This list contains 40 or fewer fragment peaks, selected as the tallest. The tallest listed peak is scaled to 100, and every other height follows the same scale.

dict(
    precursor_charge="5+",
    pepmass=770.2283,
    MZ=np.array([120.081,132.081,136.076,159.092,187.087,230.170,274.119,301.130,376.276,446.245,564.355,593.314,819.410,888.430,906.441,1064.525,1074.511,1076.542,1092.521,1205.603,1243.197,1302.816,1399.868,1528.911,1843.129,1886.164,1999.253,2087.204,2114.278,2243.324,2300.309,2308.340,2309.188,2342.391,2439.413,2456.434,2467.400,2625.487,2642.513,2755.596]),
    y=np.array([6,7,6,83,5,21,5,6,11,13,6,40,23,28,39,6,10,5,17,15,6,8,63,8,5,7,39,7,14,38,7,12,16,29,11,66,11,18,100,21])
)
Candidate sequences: {"[TMT6plex]-SEFPESWLWNVEDLK[TMT6plex]EPPK[TMT6plex]NGISTK[TMT6plex]": "99%"}
PTMs: a TMT 6/10/11-plex tag on the N-terminus, a TMT 6/10/11-plex tag on K15, a TMT 6/10/11-plex tag on K19 and a TMT 6/10/11-plex tag on K25
Monoisotopic mass: 3846.1015 Da
Protein: Complement C3 (C3, P01024)
Location: 765-789
Taxon: Homo sapiens
Measured neutral mass: 3846.105 Da
Order taken from the database: S1-E2, P4-E5, P18-I22, S23-T24
Ions assigned: 120.08 -> imm(F); 159.09 -> imm(W); 230.17 -> cleaved tag; 274.12 -> internal SW; 301.13 -> internal WN; 376.28 -> y1; 446.25 -> b2; 564.36 -> y3; 593.31 -> b3; 819.41 -> b5; 888.43 -> b6-H2O; 906.44 -> b6; 1064.53 -> a7; 1074.51 -> b7-H2O; 1092.52 -> b7; 1205.60 -> b8; 1302.82 -> y8; 1399.87 -> y9; 1528.91 -> y10; 1886.16 -> y11; 1999.25 -> y12; 2114.28 -> y13; 2243.32 -> y14; 2342.39 -> y15; 2439.41 -> y16-NH3; 2456.43 -> y16; 2625.49 -> y17-NH3; 2642.51 -> y17; 2755.60 -> y18

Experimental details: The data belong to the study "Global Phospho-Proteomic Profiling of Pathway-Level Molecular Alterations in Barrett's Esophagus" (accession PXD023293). Sample species: Homo sapiens. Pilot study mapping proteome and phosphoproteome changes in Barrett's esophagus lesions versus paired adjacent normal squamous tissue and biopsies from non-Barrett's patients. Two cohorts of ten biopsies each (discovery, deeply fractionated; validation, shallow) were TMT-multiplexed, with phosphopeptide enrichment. Sample details: material: esophageal biopsy; multiplexed: Barrett's esophagus, paired adjacent normal and non-Barrett's control biopsies. The enzyme used for digestion was trypsin. For these measurements the instrument was Q Exactive HF-X. Peaks come from MaxQuant's processed lists, in which most multiply charged fragments are given as 1+.